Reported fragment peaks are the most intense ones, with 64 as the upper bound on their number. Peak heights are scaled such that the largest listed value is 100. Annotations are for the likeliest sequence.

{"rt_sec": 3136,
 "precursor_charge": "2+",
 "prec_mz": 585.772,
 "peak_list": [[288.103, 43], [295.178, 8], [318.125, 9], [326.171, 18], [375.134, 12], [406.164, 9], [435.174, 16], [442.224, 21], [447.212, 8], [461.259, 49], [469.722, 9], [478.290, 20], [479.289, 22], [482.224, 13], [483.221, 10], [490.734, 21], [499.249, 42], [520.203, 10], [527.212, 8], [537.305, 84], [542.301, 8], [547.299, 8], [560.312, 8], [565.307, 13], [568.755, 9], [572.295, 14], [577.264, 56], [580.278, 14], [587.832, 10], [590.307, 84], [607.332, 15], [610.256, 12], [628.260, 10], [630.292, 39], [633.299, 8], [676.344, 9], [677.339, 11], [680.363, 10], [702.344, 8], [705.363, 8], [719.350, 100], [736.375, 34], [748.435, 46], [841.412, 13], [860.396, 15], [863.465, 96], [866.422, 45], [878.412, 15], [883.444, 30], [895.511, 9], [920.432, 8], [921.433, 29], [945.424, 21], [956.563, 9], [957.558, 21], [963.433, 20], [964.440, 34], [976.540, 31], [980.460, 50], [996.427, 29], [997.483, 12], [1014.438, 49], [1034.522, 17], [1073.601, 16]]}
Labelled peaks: 288.103 = b2, 406.164 = internal FEE, 435.174 = b3, 442.224 = y6++, 461.259 = y3-NH3, 478.290 = y3, 490.734 = y7-NH3++, 499.249 = y7++, 520.203 = internal NFEE, 577.264 = parent-NH3++, 590.307 = y4-NH3, 607.332 = y4, 719.350 = y5-NH3, 736.375 = y5, 866.422 = y6-NH3, 883.444 = y6, 980.460 = y7-NH3, 996.427 = b7, 997.483 = y7
Ranked matches:
#1 [+42.0106]-MNFEEFRR | firm
Modified residues: acetylation on the N-terminus; Formula: C51H75N15O15S; Precursor neutral mass: 1169.529 Da; Residues whose order the peaks leave open: F6-R7
Looks chimeric with: HLTDYFTFK, charge 2, m/z 586.29; its peaks: 542.301 = y4, 630.292 = b5, 705.363 = y5, 878.412 = b7, 921.433 = y7, 1034.522 = y8

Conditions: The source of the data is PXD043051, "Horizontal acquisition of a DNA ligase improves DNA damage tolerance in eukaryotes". Sample source (organism): Adineta vaga. Sample details: material: whole animal soluble protein extract. The digestion used trypsin. Mass spectrometer used: timsTOF Pro.